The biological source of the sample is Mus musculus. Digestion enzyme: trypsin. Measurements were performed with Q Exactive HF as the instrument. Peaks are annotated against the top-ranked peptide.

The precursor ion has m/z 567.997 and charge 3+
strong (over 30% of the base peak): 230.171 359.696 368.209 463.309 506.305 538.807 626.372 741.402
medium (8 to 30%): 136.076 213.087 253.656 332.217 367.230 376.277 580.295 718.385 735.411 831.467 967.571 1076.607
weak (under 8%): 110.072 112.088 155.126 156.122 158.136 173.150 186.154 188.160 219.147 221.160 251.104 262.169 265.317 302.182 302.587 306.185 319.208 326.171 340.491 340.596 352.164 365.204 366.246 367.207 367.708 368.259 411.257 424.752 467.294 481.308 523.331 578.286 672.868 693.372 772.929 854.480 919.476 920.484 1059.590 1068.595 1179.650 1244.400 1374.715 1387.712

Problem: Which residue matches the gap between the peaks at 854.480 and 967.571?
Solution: That is a gap of 113.091, so it matches leucine or isoleucine (L/I) (residue mass 113.084).

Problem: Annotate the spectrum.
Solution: 376.277 (y1) | 463.309 (y2) | 626.372 (y3) | 741.402 (y4) | 854.480 (y5) | 967.571 (y6) | 1179.650 (y8) | 367.230 (b1) | 523.331 (b2) | 262.169 (b2^2) | 735.411 (b4) | 368.209 (b4^2) | 424.752 (b5^2) | 1076.607 (b7) | 538.807 (b7^2) | 506.305 (b2-NH3) | 253.656 (b2-NH3^2) | 302.182 (b3-NH3^2) | 718.385 (b4-NH3) | 359.696 (b4-NH3^2) | 831.467 (b5-NH3) | 1059.590 (b7-NH3) | 213.087 (int. PD) | 251.104 (int. YS) | 326.171 (int. PDL) | 110.072 (imm. H) | 112.088 (imm. R-NH3) | 136.076 (imm. Y) | 230.171 (whole tag)

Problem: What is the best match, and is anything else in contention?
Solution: (tmt)-HRPDLIDYSK(tmt)
Assignment confidence: near certain